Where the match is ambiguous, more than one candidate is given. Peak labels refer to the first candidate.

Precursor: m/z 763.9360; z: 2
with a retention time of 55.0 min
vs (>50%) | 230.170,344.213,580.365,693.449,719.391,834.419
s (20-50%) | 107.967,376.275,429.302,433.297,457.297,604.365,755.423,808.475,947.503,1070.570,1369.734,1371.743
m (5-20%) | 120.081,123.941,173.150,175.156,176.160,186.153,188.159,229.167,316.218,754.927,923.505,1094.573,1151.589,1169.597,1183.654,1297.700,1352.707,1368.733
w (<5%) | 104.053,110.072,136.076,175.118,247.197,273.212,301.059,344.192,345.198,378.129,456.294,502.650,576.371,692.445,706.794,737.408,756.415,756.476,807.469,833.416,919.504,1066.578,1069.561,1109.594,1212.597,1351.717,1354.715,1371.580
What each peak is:
y1 +K[TMT6plex] 376.275
y2 +G 433.297
y3 +F 580.365
y4 +I 693.449
y5 +D 808.475
y6 +D 923.505
y7 +F 1070.570
y8 +I 1183.654
b1 +[TMT6plex]-N 344.213
b2 +I 457.297
b3 +F 604.365
b4 +D 719.391
b5 +D 834.419
b6 +I 947.503
b7 +F 1094.573
b8 +G 1151.589
a1 316.218
a2 429.302
a3 576.371
a6 919.504
a7 1066.578
prec-H2O++ 754.927
prec-NH3++ 755.423
internal FDD 378.129
imm F 120.081
whole tag 230.170
Suggested sequence: [TMT6plex]-NIFDDIFGK[TMT6plex]
Reliability: 0.99
PTMs: a TMT 6/10/11-plex tag on the N-terminus and a TMT 6/10/11-plex tag on K9
Molecular formula: C66[13C]8H113N13[15N]2O19
Theoretical neutral mass: 1525.8546 Da
Share of listed intensity explained: 76%
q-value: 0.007
Source protein: Anti-lipopolysaccharide factor 2 (ALF-2, D0V3Y7)
Location: 26-34
Termini: one end was not made by the enzyme
Residues whose order the peaks leave open: none

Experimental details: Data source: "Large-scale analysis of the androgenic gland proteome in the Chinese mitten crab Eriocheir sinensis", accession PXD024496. Sampled organism(s): Eriocheir sinensis. Sample conditions: material: androgenic gland. The proteins had been digested by trypsin. The measurements used Q Exactive HF as the mass spectrometer and HCD for fragmentation.